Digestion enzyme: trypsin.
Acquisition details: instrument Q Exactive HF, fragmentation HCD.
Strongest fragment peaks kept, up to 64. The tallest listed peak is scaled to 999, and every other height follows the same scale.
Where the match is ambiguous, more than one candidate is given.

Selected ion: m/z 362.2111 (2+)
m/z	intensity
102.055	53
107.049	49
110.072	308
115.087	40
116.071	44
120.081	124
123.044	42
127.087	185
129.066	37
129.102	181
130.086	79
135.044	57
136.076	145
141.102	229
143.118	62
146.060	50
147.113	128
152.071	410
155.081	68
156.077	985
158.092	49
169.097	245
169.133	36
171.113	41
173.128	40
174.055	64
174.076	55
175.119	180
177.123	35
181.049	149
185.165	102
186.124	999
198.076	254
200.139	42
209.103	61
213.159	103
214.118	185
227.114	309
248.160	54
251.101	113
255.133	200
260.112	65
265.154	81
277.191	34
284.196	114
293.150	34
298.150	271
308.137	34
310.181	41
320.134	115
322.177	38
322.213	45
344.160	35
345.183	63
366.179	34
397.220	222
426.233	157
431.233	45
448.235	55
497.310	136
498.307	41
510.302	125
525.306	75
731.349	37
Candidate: NVIVAAH
P(correct): 98%
Could also be: none
Modified residues: none | Molecular formula: C32H54N10O9 | Monoisotopic mass: 722.4075 Da | Mass error: +0.2 ppm | Matched intensity: 47% | Precursor neutral mass: 722.408 Da
What each peak is:
immonium H: 110.072
internal-VA-CO: 143.118
y1: 156.077
internal-VA: 171.113
internal-VI-CO: 185.165
a2: 186.124
y2-H2O: 209.103
internal-VI: 213.159
b2: 214.118
y2: 227.114
internal-IVA: 284.196
y3: 298.150
y4: 397.220
b5: 497.310
y5: 510.302